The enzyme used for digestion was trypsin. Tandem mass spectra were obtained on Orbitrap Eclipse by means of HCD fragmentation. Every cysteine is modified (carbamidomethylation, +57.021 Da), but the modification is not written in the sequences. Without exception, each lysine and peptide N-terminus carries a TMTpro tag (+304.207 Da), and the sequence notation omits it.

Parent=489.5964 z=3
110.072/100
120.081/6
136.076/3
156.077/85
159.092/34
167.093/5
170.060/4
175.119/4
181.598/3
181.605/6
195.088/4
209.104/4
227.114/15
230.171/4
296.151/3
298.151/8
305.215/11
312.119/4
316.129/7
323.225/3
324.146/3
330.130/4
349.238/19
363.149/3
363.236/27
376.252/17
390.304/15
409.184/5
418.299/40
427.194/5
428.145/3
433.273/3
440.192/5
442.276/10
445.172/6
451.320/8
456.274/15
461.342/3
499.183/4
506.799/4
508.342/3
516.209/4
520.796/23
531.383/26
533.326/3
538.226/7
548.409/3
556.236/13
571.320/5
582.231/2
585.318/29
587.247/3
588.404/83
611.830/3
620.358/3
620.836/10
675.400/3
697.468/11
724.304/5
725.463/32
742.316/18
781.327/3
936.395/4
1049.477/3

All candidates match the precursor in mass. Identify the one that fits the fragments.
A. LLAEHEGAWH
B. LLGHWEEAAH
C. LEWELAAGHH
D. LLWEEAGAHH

Answer: B

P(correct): 0.99
Explained peaks: 110.072: Imm-H, 156.077: y1, 159.092: Imm-W, 167.093: internal GH-28, 195.088: internal GH, 209.104: y2-18, 227.114: y2, 296.151: internal HW-28, 298.151: y3, 305.215: tag ion, 312.119: internal EEA-18, 316.129: internal WE, 324.146: internal HW, 330.130: internal EEA, 363.236: b4^2+, 390.304: a1, 409.184: y4-18, 418.299: b1, 427.194: y4, 440.192: y7^2+, 445.172: internal WEE, 456.274: b5^2+, 516.209: internal WEEA, 520.796: b6^2+, 531.383: b2, 538.226: y5-18, 556.236: y5, 582.231: internal HWEE, 585.318: b7^2+, 588.404: b3, 611.830: b8-18^2+, 620.836: b8^2+, 697.468: a4, 724.304: y6-18, 725.463: b4, 742.316: y6, 936.395: y8, 1049.477: y9